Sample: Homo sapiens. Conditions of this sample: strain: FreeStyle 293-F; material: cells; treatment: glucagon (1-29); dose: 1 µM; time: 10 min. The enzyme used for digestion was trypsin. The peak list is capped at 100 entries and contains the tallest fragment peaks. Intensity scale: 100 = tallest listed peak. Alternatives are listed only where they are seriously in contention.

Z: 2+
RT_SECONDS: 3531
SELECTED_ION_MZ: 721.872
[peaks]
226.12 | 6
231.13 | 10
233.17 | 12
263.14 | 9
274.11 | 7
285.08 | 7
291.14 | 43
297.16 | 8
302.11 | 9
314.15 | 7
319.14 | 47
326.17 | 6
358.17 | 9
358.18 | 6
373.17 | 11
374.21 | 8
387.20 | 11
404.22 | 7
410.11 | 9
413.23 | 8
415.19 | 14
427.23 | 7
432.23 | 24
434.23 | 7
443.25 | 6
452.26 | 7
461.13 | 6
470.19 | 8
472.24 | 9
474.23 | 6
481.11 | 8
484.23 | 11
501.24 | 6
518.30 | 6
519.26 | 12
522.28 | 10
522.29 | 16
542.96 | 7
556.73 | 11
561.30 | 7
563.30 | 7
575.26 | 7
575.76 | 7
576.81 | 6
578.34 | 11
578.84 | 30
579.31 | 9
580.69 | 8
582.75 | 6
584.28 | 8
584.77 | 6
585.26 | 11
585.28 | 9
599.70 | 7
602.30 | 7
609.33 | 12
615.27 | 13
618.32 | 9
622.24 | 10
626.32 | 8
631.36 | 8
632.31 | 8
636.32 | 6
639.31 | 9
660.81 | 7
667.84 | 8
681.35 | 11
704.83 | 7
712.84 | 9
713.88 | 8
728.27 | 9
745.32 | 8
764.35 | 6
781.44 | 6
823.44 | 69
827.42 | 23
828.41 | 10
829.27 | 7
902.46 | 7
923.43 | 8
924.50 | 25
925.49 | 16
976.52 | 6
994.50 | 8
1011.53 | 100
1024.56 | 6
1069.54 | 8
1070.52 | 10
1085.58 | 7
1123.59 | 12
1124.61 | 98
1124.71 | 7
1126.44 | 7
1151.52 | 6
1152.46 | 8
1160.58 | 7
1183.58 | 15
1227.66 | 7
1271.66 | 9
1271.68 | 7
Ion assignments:
| m/z | ion |
|---|---|
| 823.44 | y6 |
| 924.50 | y7 +T |
| 1011.53 | y8 +S |
| 1124.61 | y9 +L |
| 1271.68 | y10 +F |
| 319.14 | b2 +(cam)-NF |
| 432.23 | b3 +L |
| 519.26 | b4 +S |
| 994.50 | y8-NH3 |
| 302.11 | b2-NH3 |
| 415.19 | b3-NH3 |
| 602.30 | b5-H2O |
| 291.14 | a2 |
| 474.23 | int(TPQF) |
Proposed sequence: (cam)-NFLSTPQFLYR
Estimated confidence: likely
Precursor neutral mass: 1441.729 Da